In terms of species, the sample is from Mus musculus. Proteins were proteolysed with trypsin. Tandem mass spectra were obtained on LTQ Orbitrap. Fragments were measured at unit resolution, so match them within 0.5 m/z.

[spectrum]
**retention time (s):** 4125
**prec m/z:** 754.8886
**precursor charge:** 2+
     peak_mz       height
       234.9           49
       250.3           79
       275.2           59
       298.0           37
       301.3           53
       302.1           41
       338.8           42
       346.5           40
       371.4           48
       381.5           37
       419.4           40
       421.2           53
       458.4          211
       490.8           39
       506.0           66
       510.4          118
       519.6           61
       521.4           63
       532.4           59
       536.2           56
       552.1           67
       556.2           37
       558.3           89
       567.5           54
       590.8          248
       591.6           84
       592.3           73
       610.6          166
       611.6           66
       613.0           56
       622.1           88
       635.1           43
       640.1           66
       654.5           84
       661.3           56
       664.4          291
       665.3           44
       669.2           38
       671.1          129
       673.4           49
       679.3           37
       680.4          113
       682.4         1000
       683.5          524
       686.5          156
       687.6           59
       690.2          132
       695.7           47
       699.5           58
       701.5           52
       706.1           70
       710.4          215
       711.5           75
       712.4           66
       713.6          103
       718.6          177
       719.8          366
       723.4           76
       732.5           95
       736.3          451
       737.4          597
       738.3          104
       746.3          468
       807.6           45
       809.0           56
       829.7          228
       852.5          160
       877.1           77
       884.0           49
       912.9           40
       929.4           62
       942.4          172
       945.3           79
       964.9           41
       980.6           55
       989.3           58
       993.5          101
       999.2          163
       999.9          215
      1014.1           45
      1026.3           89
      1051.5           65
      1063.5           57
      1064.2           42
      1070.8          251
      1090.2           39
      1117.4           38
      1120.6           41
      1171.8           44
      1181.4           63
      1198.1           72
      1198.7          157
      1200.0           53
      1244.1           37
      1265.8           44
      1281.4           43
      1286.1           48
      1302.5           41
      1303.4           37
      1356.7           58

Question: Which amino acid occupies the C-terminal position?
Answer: K, lysine.

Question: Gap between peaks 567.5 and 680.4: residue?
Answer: Between the peaks lies a gap of 112.9, matching leucine or isoleucine (L/I), for which the residue mass is 113.1.

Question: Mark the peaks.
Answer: 371.4 y3 +FAK(+6), 458.4 y4 +S, 829.7 y7 +EEL, 999.9 y9 +GL, 1070.8 y10 +A, 1198.7 y11 +Q, 510.4 b4, 567.5 b5 +G, 680.4 b6 +L, 1051.5 b9 +EEL, 1356.7 b12 +SFA, 421.2 b3-H2O, 1120.6 b10-H2O, 746.3 parent-H2O^2

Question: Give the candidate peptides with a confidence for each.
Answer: FYQAGLEELSFAK(+6)
Posterior probability: 0.99